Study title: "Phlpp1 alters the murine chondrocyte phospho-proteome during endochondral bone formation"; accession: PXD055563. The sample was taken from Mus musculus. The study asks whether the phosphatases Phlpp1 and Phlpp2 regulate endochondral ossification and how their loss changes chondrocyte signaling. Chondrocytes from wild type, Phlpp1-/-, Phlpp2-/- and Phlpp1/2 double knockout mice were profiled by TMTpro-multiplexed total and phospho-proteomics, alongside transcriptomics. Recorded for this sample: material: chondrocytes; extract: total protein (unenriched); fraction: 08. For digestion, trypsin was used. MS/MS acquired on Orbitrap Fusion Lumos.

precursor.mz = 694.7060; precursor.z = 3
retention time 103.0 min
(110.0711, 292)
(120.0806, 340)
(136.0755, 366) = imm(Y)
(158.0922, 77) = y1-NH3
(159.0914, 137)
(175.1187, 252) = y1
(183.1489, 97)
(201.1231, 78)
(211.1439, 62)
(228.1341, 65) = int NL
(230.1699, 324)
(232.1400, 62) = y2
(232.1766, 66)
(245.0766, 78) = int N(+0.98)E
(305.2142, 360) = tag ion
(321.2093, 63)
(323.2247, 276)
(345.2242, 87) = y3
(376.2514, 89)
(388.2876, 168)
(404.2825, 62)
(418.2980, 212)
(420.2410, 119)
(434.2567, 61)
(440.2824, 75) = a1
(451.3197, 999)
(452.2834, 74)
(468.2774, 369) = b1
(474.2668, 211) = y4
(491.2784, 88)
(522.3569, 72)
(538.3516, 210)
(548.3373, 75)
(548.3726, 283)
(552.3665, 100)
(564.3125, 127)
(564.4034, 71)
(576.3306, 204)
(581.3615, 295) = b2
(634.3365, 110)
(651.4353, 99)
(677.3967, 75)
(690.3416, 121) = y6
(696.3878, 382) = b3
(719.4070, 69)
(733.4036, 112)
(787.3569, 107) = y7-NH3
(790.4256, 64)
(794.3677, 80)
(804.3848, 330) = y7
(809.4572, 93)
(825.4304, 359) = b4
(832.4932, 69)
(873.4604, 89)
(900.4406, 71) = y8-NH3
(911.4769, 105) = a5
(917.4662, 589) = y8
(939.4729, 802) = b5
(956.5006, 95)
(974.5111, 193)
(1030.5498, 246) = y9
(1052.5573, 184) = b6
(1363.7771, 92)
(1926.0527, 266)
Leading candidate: (+304.21)-YIN(+0.98)ENLIINTDELGR (prob. 99%)
Chemical formula: C85[13C]7H149N21[15N]2O31 | Calculated monoisotopic mass: 2081.0965 Da | Mass error: -0.2 ppm | Share of listed intensity explained: 47% | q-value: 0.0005 | Source protein: T-complex protein 1 subunit alpha (Tcp1, P11983) | Location: 131-145 | Stretches of unproven order: T10-D11